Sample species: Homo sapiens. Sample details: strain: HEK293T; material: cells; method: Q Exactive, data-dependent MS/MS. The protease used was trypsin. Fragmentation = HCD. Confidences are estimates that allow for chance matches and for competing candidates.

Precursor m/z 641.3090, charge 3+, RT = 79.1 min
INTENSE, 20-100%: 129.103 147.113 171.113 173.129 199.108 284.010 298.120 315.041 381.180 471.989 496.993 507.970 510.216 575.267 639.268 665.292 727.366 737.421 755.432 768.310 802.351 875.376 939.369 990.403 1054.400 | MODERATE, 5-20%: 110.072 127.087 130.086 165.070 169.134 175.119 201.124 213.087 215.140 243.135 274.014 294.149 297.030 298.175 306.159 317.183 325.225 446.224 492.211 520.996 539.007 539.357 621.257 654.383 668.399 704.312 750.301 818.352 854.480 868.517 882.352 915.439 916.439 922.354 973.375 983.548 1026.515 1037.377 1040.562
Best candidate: TPVKLESIDGNEEESM[+15.9949]K
Confidence: near certain
Modified residues: oxidation on M16
Monoisotopic mass: 1920.8986 Da
Error: +3.4 ppm
Bond coverage: 13 of 16
From protein: Gem-associated protein 5 (GEMIN5, Q8TEQ6)
Residues: 751-767
Stretches of unproven order: T1-P2, K4-L5
Fragment ions: b7 at 755.432; y3 at 381.180; y1-H2O at 129.103; y5 at 639.268; y9 at 1054.400; y6 at 768.310; a2 at 171.113; b2 at 199.108; y9-CH4SO at 990.403; y8 at 939.369; y1 at 147.113; y8-CH4SO at 875.376; b7-H2O at 737.421; y5-CH4SO at 575.267; internal SI-CO at 173.129; b8 at 868.517; b6 at 668.399; b3 at 298.175; y9-NH3 at 1037.377; y6-CH4SO at 704.312; y3-CH4SO at 317.183; y2 at 294.149; y6-H2O at 750.301; y4-CH4SO at 446.224; y5-H2O at 621.257; internal LE at 243.135; b5 at 539.357; y4-H2O at 492.211; y7-CH4SO at 818.352; b10 at 1040.562; y7 at 882.352; internal PVKLES at 654.383; internal LE-CO at 215.140; internal SI at 201.124; y1-NH3 at 130.086; y8-NH3 at 922.354; b9 at 983.548; internal PVK at 325.225